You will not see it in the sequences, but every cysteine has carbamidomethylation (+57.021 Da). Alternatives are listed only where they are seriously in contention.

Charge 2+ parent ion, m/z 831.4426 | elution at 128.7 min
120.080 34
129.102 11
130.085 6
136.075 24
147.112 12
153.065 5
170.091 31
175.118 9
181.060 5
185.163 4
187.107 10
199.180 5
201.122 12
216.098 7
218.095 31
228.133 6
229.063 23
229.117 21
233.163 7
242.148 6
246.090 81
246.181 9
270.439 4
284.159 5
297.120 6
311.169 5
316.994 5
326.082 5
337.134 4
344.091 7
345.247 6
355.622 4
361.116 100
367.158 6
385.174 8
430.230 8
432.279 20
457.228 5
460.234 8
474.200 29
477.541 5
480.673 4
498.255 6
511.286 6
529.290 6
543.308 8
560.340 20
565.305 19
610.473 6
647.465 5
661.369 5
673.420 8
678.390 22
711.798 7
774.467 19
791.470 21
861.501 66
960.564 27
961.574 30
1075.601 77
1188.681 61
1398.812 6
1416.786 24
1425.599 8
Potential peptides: {"NMDLLDVSTIQSVVK": "almost certain"}
Molecular formula: C71H124N18O25S | Precursor mass error: +0.0 ppm | Neutral mass: 1660.871 Da
Interpreted peaks:
m/z 361.12: b3
m/z 246.09: b2
m/z 1075.60: y10
m/z 861.50: y8
m/z 1188.68: y11
m/z 218.10: a2
m/z 961.57: y9 13C
m/z 474.20: b4
m/z 960.56: y9
m/z 1416.79: y13
m/z 229.06: b2-NH3
m/z 229.12: int. DL
m/z 432.28: y4
m/z 560.34: y5
m/z 774.47: y7
m/z 201.12: int. DL-CO
m/z 147.11: y1
m/z 129.10: y1-H2O
m/z 187.11: int. VS
m/z 246.18: y2
m/z 430.23: int. STIQ
m/z 673.42: y6
m/z 543.31: y5-NH3
m/z 344.09: b3-NH3
m/z 216.10: int. QS
m/z 529.29: y10-H2O 2+
m/z 130.09: y1-NH3
m/z 345.25: y3
m/z 242.15: int. IQ
m/z 457.23: int. DLLD

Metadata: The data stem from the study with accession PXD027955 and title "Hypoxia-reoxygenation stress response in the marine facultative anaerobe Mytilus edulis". The material is from Mytilus edulis. Sample details: material: digestive gland mitochondria; extract: phosphoprotein enrichment; treatment: hypoxia-reoxygenation (10 min anoxia, 15 min reoxygenation). Peptides were generated by digestion with trypsin. Data acquired on Q Exactive.